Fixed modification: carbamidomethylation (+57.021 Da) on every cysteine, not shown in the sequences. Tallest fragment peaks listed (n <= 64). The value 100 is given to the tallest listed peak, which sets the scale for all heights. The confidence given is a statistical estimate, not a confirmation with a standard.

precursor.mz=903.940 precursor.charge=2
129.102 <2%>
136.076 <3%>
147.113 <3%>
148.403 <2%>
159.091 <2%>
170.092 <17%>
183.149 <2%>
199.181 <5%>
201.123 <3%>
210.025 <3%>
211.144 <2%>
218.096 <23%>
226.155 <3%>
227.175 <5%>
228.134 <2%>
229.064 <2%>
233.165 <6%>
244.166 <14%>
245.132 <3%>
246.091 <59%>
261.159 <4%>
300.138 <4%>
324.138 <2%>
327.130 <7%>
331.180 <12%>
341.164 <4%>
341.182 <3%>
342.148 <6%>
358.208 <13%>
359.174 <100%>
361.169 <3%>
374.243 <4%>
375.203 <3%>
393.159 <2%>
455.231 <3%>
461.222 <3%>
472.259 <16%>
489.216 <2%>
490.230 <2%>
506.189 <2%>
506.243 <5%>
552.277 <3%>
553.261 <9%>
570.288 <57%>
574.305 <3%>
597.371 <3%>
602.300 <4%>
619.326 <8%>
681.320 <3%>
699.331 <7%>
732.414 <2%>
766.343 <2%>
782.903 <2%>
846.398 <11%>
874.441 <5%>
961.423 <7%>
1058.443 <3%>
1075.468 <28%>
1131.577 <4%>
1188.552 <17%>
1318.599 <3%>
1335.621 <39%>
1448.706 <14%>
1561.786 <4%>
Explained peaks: 147.113 = y1; 244.166 = y2; 358.208 = y3; 570.288 = y5; 699.331 = y6; 846.398 = y7; 961.423 = y8; 1075.468 = y9; 1188.552 = y10; 1335.621 = y11; 1448.706 = y12; 1561.786 = y13; 246.091 = b2; 359.174 = b3; 472.259 = b4; 619.326 = b5; 732.414 = b6; 129.102 = y1-H2O; 226.155 = y2-H2O; 341.182 = y3-NH3; 552.277 = y5-H2O; 553.261 = y5-NH3; 681.320 = y6-H2O; 1058.443 = y9-NH3; 1318.599 = y11-NH3; 229.064 = b2-NH3; 341.164 = b3-H2O; 342.148 = b3-NH3; 455.231 = b4-NH3; 602.300 = b5-NH3; 218.096 = a2; 331.180 = a3; 199.181 = internal-LI-CO; 227.175 = internal-LI; 228.134 = internal-IN; 233.165 = internal-IF-CO; 245.132 = internal-ML; 261.159 = internal-IF; 327.130 = internal-PDN; 374.243 = internal-LIF; 375.203 = internal-FIN; 490.230 = internal-FIND; 506.189 = internal-NDFE
Possible peptides:
1. NMLIFINDFEPDNPK - very strong
Modifications: none
Calculated mass: 1805.8658 Da
Intensity explained: 87%
Cleavages seen: 12 of 14
From protein: Rab GDP dissociation inhibitor (PLOB_00019207, A0ABN8RGQ6)
Observed mass: 1805.865 Da
Stretches of unproven order: N1-M2, P11-D12

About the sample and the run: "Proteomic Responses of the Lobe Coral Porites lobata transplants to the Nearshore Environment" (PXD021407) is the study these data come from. Sample organism: Porites lobata. Sample details: material: coral fragment; extract: host S9 post-mitochondrial protein fraction, tryptic digest. Peptides were produced with trypsin as the protease. Peptides were fragmented with HCD and the spectra were recorded on Q Exactive.